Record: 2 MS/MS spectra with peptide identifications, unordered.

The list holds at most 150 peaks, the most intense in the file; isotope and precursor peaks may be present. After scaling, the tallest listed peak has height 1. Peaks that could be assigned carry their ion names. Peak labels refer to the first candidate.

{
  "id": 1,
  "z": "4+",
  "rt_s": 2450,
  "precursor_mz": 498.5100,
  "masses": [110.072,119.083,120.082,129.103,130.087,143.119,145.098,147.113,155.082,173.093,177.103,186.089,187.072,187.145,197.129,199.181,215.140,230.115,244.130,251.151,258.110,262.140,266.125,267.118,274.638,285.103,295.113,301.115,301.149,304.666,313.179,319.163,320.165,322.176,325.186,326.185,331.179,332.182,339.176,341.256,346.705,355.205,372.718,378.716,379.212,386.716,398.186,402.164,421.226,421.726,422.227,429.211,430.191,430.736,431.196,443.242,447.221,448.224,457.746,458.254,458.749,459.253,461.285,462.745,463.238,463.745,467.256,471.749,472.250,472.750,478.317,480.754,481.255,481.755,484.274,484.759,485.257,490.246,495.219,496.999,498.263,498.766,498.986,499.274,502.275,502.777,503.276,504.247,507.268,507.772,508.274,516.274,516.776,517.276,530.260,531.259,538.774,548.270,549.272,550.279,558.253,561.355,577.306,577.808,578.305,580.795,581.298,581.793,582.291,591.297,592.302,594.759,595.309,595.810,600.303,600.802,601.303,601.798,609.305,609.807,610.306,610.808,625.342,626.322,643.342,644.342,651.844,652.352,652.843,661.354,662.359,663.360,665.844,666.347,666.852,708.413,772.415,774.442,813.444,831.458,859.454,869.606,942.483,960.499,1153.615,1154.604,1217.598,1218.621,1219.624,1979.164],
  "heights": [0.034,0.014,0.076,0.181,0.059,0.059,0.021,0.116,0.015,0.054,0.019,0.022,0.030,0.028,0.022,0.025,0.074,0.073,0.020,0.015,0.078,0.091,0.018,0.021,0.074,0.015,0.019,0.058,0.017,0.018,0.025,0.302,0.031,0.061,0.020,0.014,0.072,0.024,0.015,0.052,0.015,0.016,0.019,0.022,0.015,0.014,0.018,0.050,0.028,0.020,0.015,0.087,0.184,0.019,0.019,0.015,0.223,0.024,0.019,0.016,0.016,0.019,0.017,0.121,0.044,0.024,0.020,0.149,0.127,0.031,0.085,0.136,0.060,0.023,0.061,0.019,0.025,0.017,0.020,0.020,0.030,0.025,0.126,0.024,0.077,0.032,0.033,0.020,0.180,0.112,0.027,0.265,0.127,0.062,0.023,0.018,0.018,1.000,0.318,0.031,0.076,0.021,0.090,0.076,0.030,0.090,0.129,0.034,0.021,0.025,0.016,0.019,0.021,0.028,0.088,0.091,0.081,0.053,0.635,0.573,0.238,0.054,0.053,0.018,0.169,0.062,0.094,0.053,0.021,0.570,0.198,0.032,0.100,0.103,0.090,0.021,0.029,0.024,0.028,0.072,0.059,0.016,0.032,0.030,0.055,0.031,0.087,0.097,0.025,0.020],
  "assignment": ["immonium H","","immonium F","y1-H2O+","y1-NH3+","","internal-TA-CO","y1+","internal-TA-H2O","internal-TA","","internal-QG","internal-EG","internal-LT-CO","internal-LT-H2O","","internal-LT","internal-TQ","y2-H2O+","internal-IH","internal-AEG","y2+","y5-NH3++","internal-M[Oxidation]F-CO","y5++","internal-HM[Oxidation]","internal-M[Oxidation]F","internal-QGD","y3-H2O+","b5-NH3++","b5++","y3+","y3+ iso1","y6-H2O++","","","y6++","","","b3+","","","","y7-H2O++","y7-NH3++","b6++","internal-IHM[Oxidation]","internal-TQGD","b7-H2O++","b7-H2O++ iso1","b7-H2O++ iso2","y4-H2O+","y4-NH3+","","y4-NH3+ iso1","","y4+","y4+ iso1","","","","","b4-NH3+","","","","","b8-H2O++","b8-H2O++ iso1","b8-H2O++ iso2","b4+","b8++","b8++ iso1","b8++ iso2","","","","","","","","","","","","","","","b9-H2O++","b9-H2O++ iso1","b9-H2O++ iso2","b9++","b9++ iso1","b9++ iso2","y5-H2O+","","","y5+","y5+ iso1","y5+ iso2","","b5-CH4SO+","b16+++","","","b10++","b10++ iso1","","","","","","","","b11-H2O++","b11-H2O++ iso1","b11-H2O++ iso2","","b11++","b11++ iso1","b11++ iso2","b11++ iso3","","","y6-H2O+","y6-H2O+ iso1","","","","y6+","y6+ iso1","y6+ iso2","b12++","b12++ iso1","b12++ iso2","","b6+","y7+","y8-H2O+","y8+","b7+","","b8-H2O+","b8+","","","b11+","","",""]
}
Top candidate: KVIHM[Oxidation]FSTAEGLLTQGDK, probable

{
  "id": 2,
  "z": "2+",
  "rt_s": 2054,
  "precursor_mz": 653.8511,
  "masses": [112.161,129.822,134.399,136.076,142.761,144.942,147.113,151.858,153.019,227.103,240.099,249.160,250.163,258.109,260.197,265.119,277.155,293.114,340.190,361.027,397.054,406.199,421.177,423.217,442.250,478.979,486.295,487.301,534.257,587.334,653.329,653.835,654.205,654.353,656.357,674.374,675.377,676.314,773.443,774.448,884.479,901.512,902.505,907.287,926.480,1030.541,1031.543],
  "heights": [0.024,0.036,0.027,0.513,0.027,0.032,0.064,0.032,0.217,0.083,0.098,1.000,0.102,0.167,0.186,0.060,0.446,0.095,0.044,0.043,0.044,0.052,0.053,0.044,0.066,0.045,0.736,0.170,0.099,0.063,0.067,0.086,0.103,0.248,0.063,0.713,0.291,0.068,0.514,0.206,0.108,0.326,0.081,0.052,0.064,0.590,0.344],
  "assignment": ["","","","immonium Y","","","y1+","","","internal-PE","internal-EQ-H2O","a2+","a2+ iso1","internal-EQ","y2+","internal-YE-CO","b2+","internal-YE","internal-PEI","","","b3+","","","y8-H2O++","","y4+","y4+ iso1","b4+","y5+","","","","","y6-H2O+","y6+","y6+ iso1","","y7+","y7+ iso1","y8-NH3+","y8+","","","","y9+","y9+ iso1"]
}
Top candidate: LYEQVSTPEIK, confident

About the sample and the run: The biological material was derived from Homo sapiens. Digestion protease: trypsin. The fragments were produced by HCD.